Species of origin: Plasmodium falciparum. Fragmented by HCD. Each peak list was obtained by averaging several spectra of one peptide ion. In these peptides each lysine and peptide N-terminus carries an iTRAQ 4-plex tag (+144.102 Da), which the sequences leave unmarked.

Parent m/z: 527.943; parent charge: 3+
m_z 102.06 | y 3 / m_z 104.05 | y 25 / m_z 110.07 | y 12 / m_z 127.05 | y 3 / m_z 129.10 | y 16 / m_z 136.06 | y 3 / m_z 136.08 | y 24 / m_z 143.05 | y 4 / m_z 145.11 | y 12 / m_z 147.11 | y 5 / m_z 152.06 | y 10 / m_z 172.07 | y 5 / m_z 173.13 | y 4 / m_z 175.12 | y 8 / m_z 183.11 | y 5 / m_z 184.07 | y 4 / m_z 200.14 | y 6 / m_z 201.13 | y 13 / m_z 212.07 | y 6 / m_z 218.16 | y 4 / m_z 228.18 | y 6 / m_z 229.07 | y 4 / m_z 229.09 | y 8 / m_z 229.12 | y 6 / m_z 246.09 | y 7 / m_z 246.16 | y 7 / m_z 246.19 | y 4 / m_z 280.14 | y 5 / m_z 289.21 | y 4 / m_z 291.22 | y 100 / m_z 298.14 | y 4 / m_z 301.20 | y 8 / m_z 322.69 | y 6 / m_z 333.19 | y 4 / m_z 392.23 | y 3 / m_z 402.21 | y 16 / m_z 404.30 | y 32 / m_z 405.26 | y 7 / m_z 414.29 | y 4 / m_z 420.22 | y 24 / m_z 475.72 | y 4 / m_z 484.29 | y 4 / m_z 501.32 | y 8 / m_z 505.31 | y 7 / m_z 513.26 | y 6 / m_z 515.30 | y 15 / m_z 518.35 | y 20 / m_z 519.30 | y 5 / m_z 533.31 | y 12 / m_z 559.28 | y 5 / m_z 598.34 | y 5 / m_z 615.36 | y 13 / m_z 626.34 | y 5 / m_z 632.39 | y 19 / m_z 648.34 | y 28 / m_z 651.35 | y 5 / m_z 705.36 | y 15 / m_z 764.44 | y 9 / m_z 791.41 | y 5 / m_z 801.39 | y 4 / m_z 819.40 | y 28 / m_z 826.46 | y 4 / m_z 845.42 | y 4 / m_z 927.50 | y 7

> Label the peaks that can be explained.
291.22 (y1+ +K), 404.30 (y2+ +I), 518.35 (y3+ +N), 632.39 (y4+ +N), 246.16 (b1+ +T), 333.19 (b2+ +S), 420.22 (b3+ +S), 533.31 (b4+ +I), 648.34 (b5+ +D), 705.36 (b6+ +G), 819.40 (b7+ +N), 501.32 (y3-NH3+), 615.36 (y4-NH3+), 402.21 (b3-H2O+), 515.30 (b4-H2O+), 801.39 (b7-H2O+), 218.16 (a1+), 392.23 (a3+), 505.31 (a4+), 791.41 (p++), 172.07 (GN internal), 173.13 (SI-CO internal), 183.11 (SI-H2O internal), 201.13 (SI internal), 229.09 (NN internal), 229.12 (ID internal), 246.09 (NM internal), 104.05 (imm(M)), 145.11 (cleaved tag)

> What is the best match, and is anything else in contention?
- TSSIDGNMNNIK (prob. 99%)

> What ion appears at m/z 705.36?
m/z 705.36: b6+, the first 6 residues (TSSIDG), charge 1+.

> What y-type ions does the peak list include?
y1, y2, y3 and y4.

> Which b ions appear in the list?
b1, b2, b3, b4, b5, b6 and b7.